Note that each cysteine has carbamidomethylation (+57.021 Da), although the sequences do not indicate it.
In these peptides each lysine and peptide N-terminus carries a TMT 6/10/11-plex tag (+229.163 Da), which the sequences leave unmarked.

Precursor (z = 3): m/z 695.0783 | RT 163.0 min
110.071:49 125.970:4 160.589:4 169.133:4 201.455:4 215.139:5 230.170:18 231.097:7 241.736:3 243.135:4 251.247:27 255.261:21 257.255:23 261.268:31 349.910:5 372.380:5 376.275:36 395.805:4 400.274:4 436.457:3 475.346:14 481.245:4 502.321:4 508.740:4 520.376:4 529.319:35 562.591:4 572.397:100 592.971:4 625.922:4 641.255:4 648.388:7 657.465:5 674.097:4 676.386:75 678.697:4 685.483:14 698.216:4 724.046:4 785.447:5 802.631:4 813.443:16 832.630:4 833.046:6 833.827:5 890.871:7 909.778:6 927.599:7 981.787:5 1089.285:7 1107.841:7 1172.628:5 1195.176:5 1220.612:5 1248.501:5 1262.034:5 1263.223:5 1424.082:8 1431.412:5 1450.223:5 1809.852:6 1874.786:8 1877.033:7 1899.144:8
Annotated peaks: y1 = 376.275; y2 = 475.346; y3 = 572.397; y4 = 685.483; y6 = 927.599; b2 = 400.274; b3 = 529.319; b4 = 676.386; b5 = 813.443; a4 = 648.388; a5 = 785.447; int. EL-28 = 215.139; int. TE = 231.097; int. EL = 243.135; imm(H) = 110.071; intact tag = 230.170
Peptide candidates:
1. VAEFHTELELLPVK (99%)
Modified residues: only the fixed ones
Theoretical neutral mass: 2082.2131 Da
Backbone bonds with an ion: 9 of 13
Protein's organism: Mytilus galloprovincialis
Precursor neutral mass: 2082.213 Da

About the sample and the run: The biological material was derived from Mytilus galloprovincialis. Sample details: run type: fraction series; material: gills; mixed conditions: control, solvent control (acetone) and TDCPP 10 µg/L at 7 and 28 days; extract: high pH reversed-phase peptide fraction; fraction: fraction 5. The peptides result from digestion with trypsin. Acquired on LTQ Orbitrap Elite.